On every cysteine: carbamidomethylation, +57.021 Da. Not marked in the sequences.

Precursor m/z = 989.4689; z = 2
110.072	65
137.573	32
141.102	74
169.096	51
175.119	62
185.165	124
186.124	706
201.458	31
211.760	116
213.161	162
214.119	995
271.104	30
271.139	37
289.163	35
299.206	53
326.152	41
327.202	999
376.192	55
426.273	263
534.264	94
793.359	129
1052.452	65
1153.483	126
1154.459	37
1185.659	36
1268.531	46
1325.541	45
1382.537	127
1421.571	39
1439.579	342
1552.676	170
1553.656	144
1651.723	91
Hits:
- NVIVIGGGDTGSDCVGTSNR	99%
Modifications: only the fixed ones
Monoisotopic mass: 1976.9222 Da
Share of listed intensity explained: 87%
Backbone bonds with an ion: 14 of 19
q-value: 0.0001
Protein match: Glutamate synthase [NADPH] small chain (gltD, Q0K673)
Species: Cupriavidus necator
Measured neutral mass: 1976.923 Da
Peak identities:
327.202  b3
214.119  b2
186.124  a2
1439.579  y15
426.273  b4
1552.676  y16
213.161  internal VI
793.359  y7
1382.537  y14
1153.483  y11
185.165  internal VI-CO
534.264  y5
1651.723  y17
1052.452  y10
175.119  y1
376.192  y3
299.206  a3
1268.531  y12
1325.541  y13
1421.571  y15-H2O
289.163  y2

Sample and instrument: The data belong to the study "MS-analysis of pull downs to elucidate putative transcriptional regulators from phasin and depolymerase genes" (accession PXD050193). The sample was sourced from Cupriavidus necator H16. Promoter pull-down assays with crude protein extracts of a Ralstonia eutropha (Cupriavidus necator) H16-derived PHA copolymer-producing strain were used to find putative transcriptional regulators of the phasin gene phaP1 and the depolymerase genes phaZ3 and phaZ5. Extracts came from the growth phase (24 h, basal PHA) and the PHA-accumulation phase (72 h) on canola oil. The digestion used trypsin. MS used: Q Exactive HF. Fragment peaks have been charge-reduced to 1+ wherever their charge could be determined.